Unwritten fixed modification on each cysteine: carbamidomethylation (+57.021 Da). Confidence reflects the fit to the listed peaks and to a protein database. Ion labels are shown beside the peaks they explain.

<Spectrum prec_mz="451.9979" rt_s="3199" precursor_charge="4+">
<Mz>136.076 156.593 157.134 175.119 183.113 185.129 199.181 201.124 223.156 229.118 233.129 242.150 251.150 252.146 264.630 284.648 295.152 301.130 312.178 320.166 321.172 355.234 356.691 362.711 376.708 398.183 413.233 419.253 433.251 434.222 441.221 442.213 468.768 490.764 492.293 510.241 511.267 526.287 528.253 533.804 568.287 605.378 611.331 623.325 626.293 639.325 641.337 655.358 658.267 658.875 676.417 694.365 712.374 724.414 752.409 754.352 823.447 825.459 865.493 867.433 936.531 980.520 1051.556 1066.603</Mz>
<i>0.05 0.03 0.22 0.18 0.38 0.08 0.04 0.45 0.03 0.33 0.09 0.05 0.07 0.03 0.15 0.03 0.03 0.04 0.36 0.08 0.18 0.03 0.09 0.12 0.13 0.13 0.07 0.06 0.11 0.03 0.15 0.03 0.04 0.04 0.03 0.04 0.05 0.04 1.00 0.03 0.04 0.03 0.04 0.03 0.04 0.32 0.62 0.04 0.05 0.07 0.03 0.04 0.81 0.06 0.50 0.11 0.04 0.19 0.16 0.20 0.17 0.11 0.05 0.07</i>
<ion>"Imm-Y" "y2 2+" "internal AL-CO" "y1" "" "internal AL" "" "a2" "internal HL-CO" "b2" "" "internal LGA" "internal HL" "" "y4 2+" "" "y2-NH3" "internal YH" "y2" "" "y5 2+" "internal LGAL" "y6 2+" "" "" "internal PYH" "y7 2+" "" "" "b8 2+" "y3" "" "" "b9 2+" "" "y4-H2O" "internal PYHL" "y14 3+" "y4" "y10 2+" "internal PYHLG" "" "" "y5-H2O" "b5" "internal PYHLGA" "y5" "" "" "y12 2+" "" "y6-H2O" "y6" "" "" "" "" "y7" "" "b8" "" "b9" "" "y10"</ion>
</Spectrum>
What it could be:
* LDPYHLGALLALSEHR - very high
Modifications: none; Chemical formula: C82H129N23O23; Calculated mass: 1803.9632 Da; Explained intensity: 73%; Source protein: Glucose-6-phosphate isomerase (pgi, A0A367PP89); Precursor neutral mass: 1803.962 Da; Order taken from the database: L1-D2, P3-Y4, G7-A8

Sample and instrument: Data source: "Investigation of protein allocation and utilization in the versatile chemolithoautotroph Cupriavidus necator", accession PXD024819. The sample analysed here came from Cupriavidus necator H16. Sample conditions: strain: H16 (DSM 428); genome: GCA_000009285.2; material: whole cells; setting: chemostat steady state; medium: minimal medium, ammonium limitation (fructose carbon source); dilution rate: 0.25 per hour. Digestion was done with trypsin. Acquisition details: instrument Q Exactive HF, fragmentation HCD.